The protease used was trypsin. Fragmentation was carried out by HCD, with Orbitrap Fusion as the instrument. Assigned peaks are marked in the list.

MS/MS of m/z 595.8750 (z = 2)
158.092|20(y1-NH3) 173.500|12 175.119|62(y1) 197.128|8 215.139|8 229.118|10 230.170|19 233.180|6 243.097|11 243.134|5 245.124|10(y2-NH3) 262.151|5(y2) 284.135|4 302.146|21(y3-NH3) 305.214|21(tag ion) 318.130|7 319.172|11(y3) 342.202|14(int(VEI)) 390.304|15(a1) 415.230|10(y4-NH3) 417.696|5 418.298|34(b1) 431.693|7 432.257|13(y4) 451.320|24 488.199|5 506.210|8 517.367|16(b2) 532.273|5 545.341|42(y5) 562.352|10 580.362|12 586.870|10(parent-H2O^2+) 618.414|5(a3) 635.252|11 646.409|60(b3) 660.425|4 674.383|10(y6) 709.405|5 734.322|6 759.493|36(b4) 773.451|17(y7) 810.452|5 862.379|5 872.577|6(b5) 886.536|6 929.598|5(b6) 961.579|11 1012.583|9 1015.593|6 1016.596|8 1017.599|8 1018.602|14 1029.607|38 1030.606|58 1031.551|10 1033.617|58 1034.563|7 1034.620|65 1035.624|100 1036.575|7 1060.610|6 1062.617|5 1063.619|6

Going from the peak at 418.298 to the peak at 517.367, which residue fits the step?
The gap comes to 99.069. The residue that fits is valine (V), residue mass 99.068.

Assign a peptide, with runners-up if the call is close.
1. [TMTpro]-LVEIIGSR [99%]